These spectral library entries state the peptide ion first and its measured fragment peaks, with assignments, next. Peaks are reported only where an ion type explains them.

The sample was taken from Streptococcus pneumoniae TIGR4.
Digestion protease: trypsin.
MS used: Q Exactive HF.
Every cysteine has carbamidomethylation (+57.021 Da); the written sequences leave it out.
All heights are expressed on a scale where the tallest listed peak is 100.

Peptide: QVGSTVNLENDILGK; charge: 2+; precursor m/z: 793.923
mz:129.103 | intensity:27 | ann:y1-H2O
mz:130.087 | intensity:10 | ann:y1-NH3
mz:147.114 | intensity:14 | ann:y1
mz:186.122 | intensity:13 | ann:y2-H2O
mz:200.139 | intensity:100 | ann:a2
mz:204.137 | intensity:54 | ann:y2
mz:211.107 | intensity:28 | ann:b2-NH3
mz:228.133 | intensity:29 | ann:b2
mz:317.218 | intensity:40 | ann:y3
mz:430.303 | intensity:15 | ann:y4
mz:788.420 | intensity:27 | ann:y7
mz:1015.542 | intensity:34 | ann:y9
mz:1114.619 | intensity:14 | ann:y10
mz:1139.530 | intensity:15 | ann:b11-H2O
mz:1140.540 | intensity:17 | ann:b11-H2O isotope
mz:1359.705 | intensity:19 | ann:y13
Certainty: high

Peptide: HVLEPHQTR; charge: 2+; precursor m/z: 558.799
mz:86.097 | intensity:22 | ann:immonium L/I
mz:110.072 | intensity:33 | ann:immonium H
mz:158.091 | intensity:7 | ann:y1-NH3
mz:175.119 | intensity:46 | ann:y1
mz:237.136 | intensity:31 | ann:b2
mz:332.204 | intensity:15 | ann:b3-H2O
mz:479.260 | intensity:6 | ann:b4
mz:524.257 | intensity:9 | ann:y4-NH3
mz:541.294 | intensity:100 | ann:y4
mz:638.337 | intensity:30 | ann:y5
mz:767.388 | intensity:8 | ann:y6
mz:880.477 | intensity:21 | ann:y7
Certainty: high